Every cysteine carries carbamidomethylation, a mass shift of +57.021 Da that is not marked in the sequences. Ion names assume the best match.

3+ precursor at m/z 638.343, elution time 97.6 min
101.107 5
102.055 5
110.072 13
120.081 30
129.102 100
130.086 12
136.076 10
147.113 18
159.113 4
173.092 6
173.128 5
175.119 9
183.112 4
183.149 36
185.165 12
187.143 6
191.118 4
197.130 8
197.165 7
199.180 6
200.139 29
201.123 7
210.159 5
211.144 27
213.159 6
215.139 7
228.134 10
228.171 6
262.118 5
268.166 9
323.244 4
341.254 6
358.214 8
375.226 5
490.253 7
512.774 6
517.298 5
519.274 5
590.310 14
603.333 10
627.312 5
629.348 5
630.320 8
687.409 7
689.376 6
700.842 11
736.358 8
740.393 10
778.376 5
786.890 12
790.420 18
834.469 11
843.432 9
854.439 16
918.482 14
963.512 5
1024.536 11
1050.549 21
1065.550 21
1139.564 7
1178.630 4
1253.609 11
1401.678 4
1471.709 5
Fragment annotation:
101.107,a_1
110.072,imm. H
120.081,imm. F
129.102,y_1-H2O
130.086,y_1-NH3
147.113,y_1
210.159,b_2-H2O
211.144,b_2-NH3
228.171,b_2
323.244,b_3-H2O
341.254,b_3
375.226,y_3
490.253,y_4
512.774,y_9++
603.333,y_5
627.312,y_11++
700.842,y_12++
736.358,y_13++
740.393,y_6
778.376,y_14-NH3++
786.890,y_14++
843.432,y_15++
854.439,y_7
1024.536,y_9
1139.564,y_10
1253.609,y_11
1471.709,y_13
Top hit: KVITAFNDGLNHLDS(fo)LK (85%)
Modified residues: formylation on S15 | Cleavages seen: 13 of 16 | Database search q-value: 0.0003 | Residues whose order the peaks leave open: K1-V2, G9-L10, S15-L16

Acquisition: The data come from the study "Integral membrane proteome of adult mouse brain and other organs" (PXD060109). Species: Mus musculus. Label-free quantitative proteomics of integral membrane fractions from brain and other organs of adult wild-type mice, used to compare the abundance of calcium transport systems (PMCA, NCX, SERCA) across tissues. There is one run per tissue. Sample conditions: genotype: wild type; material: spleen; extract: integral membrane fraction (carbonate-extracted); time: adult. The proteins were cleaved with trypsin.